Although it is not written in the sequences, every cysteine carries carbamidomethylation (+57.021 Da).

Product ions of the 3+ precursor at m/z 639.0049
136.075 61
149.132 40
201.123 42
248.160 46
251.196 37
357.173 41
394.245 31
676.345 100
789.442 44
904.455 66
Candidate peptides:
1. LNEIKNDALDIAEEVTK [good, 90%]
Mods: none
Chemical formula: C82H139N21O31
Monoisotopic mass: 1913.9946 Da
Cleavages seen: 4 of 16
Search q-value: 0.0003
Neutral mass: 1913.993 Da
Order taken from the database: L1-E3, I4-L9, D10-I11, A12-V15, T16-K17
Peak annotations:
  676.345 y6
  904.455 y8
  248.160 y2
  201.123 VT internal
  357.173 b3

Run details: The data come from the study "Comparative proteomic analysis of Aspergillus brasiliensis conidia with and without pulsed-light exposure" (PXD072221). Species sampled: Aspergillus brasiliensis CBS 101740. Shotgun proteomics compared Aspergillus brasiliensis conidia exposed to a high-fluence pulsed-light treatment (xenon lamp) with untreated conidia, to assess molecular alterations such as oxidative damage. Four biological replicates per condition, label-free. The sample: strain: CBS 101740; material: conidia; treatment: untreated control; dose: 0 J/cm2. The proteins had been digested by trypsin. Mass spectrometer used: Q Exactive HF.